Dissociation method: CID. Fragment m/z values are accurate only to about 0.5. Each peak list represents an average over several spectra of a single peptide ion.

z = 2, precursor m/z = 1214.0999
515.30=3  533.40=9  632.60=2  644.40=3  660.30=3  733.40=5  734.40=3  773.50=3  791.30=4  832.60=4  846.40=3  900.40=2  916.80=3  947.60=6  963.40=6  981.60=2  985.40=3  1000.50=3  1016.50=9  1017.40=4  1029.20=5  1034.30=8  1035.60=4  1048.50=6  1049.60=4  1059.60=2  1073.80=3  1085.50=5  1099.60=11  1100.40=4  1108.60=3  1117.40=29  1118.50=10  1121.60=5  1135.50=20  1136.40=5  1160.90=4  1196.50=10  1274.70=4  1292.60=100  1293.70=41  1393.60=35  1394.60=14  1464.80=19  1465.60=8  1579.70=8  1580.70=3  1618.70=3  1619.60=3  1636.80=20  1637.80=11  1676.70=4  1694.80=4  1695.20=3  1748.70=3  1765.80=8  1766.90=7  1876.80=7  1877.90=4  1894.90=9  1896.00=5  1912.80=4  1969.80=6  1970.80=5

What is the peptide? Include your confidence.
VSALSGFEGDATPFTDVTVEAVSK
Chance of being right: 0.99

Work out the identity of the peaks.
533.40 y5+, 644.40 b7-H2O+, 733.40 y7+, 734.40 y7+ 13C, 791.30 b8+, 947.60 y9+, 963.40 b10+, 985.40 y19++, 1016.50 b11-H2O+, 1034.30 b11+, 1048.50 y10+, 1049.60 y10+ 13C, 1085.50 y21++, 1117.40 b12-H2O+, 1118.50 b12-H2O+ 13C, 1135.50 b12+, 1136.40 b12+ 13C, 1274.70 y12-H2O+, 1292.60 y12+, 1293.70 y12+ 13C, 1393.60 y13+, 1394.60 y13+ 13C, 1464.80 y14+, 1579.70 y15+, 1580.70 y15+ 13C, 1618.70 y16-H2O+, 1619.60 y16-H2O+ 13C, 1636.80 y16+, 1637.80 y16+ 13C, 1676.70 b17-H2O+, 1694.80 b17+, 1748.70 y17-NH3+, 1765.80 y17+, 1766.90 y17+ 13C, 1876.80 b19-H2O+, 1877.90 b19-H2O+ 13C, 1894.90 b19+, 1896.00 b19+ 13C, 1912.80 y18+, 1969.80 y19+, 1970.80 y19+ 13C